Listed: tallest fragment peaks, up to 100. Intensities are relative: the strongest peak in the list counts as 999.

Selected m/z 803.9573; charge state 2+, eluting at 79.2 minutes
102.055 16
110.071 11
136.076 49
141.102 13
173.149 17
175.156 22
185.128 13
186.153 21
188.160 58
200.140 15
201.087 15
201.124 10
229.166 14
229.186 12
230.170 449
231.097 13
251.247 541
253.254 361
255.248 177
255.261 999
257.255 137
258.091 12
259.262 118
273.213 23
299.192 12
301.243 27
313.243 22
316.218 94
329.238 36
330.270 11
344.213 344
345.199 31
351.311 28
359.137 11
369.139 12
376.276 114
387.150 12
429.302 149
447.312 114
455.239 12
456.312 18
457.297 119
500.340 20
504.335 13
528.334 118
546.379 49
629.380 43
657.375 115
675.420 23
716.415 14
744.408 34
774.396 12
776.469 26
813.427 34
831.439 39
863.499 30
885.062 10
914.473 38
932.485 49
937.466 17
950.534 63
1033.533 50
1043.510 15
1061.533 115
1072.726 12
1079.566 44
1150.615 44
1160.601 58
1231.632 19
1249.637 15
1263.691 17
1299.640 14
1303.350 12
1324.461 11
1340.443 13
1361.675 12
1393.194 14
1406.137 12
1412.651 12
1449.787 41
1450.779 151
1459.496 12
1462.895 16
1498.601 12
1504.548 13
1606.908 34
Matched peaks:
376.276	y1 +K[TMT6plex]
447.312	y2 +A
546.379	y3 +V
675.420	y4 +E
776.469	y5 +T
863.499	y6 +S
950.534	y7 +S
1079.566	y8 +E
1150.615	y9 +A
1263.691	y10 +I
344.213	b1 +[TMT6plex]-N
457.297	b2 +I
528.334	b3 +A
657.375	b4 +E
744.408	b5 +S
831.439	b6 +S
932.485	b7 +T
1061.533	b8 +E
1160.601	b9 +V
1231.632	b10 +A
813.427	b6-18
914.473	b7-18
1043.510	b8-18
316.218	a1
429.302	a2
500.340	a3
629.380	a4
716.415	a5
1033.533	a8
1606.908	prec
102.055	imm. E
230.170	intact tag
Peptide: [TMT6plex]-NIAESSTEVAK[TMT6plex]
Probability correct: 0.99
Modified residues: a TMT 6/10/11-plex tag on the N-terminus and a TMT 6/10/11-plex tag on K11
Error: +1.3 ppm
Measured neutral mass: 1605.900 Da
Residues the ladder does not order: none

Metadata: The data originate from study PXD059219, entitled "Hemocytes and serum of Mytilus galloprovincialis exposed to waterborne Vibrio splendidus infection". Organism of origin: Mytilus galloprovincialis. Mediterranean mussels were challenged with waterborne Vibrio splendidus for 24 hours and hemolymph proteomes were compared with unchallenged controls. Hemocytes and serum were analysed separately, each as a TMT 10-plex of 5 control and 5 infected pools, fractionated into 8 high-pH fractions. Conditions of this sample: run type: fraction series; material: hemocytes; tmt mix: 5 control and 5 Vibrio splendidus infected pools; fraction: high pH fraction 3. Protease: trypsin. Analysis was carried out on LTQ Orbitrap Elite.